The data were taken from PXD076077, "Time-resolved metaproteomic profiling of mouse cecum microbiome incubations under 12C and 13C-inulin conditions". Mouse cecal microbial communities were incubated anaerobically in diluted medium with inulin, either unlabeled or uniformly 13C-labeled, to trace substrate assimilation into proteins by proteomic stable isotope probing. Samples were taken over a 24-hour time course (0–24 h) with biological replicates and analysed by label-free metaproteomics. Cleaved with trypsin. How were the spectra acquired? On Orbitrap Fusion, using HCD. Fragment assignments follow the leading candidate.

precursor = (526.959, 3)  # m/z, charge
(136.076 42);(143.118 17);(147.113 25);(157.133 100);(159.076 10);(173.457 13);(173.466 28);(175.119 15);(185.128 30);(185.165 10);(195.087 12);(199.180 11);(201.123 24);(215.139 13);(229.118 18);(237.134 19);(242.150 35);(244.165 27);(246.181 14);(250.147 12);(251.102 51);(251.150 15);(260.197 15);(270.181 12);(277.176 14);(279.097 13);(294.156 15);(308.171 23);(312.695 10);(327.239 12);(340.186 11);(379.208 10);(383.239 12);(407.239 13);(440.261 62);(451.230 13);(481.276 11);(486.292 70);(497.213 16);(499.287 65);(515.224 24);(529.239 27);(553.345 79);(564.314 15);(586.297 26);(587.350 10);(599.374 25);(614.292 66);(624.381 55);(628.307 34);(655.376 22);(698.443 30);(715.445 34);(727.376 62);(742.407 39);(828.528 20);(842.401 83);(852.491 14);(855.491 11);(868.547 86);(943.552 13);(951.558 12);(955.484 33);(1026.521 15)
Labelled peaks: 842.40 -> b7, 553.35 -> y5, 727.38 -> b6, 440.26 -> y4, 624.38 -> y6, 251.10 -> a2, 136.08 -> Y immonium, 242.15 -> int(AIG), 628.31 -> b5, 955.48 -> b8, 529.24 -> b4, 147.11 -> y1, 308.17 -> int(IGH), 1026.52 -> b9, 294.16 -> int(GHV), 277.18 -> y5²⁺, 852.49 -> y8, 246.18 -> y2, 451.23 -> int(HVVD), 279.10 -> b2, 407.24 -> int(IGHV), 383.24 -> y3, 951.56 -> y9, 379.21 -> int(AIGH), 312.70 -> y6²⁺
Possible sequences:
- DYIHVVDLAIGHVK 75%
- DYIHVVDLALGHVK 25%
Leucine and isoleucine cannot be told apart here.